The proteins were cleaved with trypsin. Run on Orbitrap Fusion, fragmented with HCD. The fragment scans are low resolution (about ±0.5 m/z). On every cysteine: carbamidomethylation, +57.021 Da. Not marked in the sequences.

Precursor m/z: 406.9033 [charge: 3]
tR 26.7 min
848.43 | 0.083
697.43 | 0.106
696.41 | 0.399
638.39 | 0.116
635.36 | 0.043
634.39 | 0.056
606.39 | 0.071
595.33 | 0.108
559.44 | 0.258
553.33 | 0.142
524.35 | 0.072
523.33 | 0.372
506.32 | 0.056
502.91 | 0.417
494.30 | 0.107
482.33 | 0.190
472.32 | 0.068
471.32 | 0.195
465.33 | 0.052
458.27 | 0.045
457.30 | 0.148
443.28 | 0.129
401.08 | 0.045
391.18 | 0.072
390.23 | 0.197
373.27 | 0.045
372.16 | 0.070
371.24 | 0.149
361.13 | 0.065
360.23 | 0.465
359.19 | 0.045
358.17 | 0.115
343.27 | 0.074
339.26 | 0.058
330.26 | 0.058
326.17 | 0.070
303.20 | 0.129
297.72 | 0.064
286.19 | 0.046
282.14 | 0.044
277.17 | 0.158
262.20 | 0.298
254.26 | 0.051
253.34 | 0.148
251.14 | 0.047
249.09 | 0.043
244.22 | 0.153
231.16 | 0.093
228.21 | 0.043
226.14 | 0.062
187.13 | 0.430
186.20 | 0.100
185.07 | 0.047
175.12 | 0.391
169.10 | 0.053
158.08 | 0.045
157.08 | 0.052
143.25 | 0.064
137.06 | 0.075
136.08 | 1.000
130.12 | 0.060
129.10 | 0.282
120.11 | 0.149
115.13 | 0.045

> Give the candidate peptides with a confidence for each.
TIRPLDYGKR (confident)

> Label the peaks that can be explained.
Imm-Y at 136.08, y1-H2O at 157.08, y1 at 175.12, b3 2+ at 186.20, a2 at 187.13, y4 2+ at 262.20, y2-NH3 at 286.19, y2 at 303.20, y3 at 360.23, y3 13C at 361.13, b3 at 371.24, y8 2+ at 502.91, y4-NH3 at 506.32, y4 at 523.33, y4 13C at 524.35, y9 2+ at 559.44, y5 at 638.39, b6 at 696.41, b6 13C at 697.43, y7 at 848.43